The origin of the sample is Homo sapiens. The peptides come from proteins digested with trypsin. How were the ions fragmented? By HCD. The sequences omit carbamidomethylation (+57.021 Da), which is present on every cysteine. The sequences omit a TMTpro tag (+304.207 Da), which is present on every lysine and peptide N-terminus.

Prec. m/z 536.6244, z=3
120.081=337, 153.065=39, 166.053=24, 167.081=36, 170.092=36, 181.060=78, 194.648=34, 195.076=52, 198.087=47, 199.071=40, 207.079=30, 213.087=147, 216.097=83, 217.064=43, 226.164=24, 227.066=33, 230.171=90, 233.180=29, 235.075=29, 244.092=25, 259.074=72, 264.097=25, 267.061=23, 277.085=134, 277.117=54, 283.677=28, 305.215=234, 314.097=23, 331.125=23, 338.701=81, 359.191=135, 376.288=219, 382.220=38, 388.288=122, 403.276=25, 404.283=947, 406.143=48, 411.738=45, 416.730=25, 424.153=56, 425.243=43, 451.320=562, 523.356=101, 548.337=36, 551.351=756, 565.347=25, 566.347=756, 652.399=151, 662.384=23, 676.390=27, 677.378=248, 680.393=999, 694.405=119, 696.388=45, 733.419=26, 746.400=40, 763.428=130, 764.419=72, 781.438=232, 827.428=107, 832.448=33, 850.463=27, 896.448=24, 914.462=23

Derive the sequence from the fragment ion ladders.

For the precursor at m/z 536.6244 in charge state 3+, the neutral mass is 1606.851 Da.

With water plus a proton (19.018) as the starting point, the y ladder from the C-terminus reads:
y1 451.320: +432.302 = K(+304.21)
y2 566.347: +115.027 = D
y3 694.405: +128.058 = Q
y4 781.438: +87.033 = S
Subtract the last y ion from the whole peptide (MH+): 826.42 = an unread stretch

The b-ion series, read from the N-terminus, with a start of 1.007 (one proton):
b1 404.283: +403.276 = V with the terminal +304.21
b2 551.351: +147.068 = F
b3 680.393: +129.042 = E
b4 827.428: +147.035 = M(+15.99)
b5 914.462: +87.034 = S
The whole peptide (MH+ - H2O) lies 675.39 above the last b ion, matching an unread stretch

The peptide comes out as VFEM[Oxidation]SQDK, calculated mass 1606.852 Da.

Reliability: 0.99
Peak labels:
120.081 Imm-F
198.087 internal SQ-H2O
207.079 internal M[Oxidation]S-CO
216.097 internal SQ
217.064 internal M[Oxidation]S-H2O
226.164 y1(2+)
235.075 internal M[Oxidation]S
244.092 internal QD
259.074 internal EM[Oxidation]-H2O
277.085 internal EM[Oxidation]
277.117 internal FE
283.677 y2(2+)
305.215 cleaved tag
331.125 internal SQD
338.701 y3-H2O(2+)
376.288 a1
382.220 y4-H2O(2+)
404.283 b1
406.143 internal FEM[Oxidation]-H2O
424.153 internal FEM[Oxidation]
451.320 y1
523.356 a2
548.337 y2-H2O
551.351 b2
566.347 y2
652.399 a3
662.384 b3-H2O
676.390 y3-H2O
677.378 y3-NH3
680.393 b3
694.405 y3
763.428 y4-H2O
781.438 y4
827.428 b4
850.463 b5-CH4SO
896.448 b5-H2O
914.462 b5